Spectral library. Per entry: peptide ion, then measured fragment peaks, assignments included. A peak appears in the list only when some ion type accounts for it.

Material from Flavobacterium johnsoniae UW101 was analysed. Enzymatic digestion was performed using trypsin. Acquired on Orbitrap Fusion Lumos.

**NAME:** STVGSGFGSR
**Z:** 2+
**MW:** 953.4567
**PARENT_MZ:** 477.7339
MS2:
(120.080,8%) Imm-F
(129.102,14%) int VG-CO
(157.096,6%) int VG
(161.091,16%) a2
(171.076,15%) b2-H2O
(175.118,10%) y1
(189.086,21%) b2
(270.144,12%) b3-H2O
(296.644,5%) y6-H2O 2+
(319.172,5%) y3
(466.240,6%) y4
(523.261,16%) y5
(610.293,24%) y6
(649.307,11%) y7-H2O
(667.315,100%) y7
(748.369,5%) y8-H2O
(766.383,44%) y8
Assignment confidence: near certain, 99%

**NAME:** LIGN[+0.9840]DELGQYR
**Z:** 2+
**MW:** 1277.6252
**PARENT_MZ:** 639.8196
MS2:
(136.076,7%) Imm-Y
(175.119,5%) y1
(199.180,49%) a2
(227.176,9%) b2
(245.077,2%) int DE
(338.183,3%) y2
(523.263,11%) y4
(636.347,11%) y5
(765.389,13%) y6
(880.416,16%) y7
(995.444,6%) y8
(1034.455,2%) y9-H2O
(1035.445,2%) y9-NH3
(1052.464,100%) y9
(1165.549,6%) y10
Assignment confidence: near certain, 99%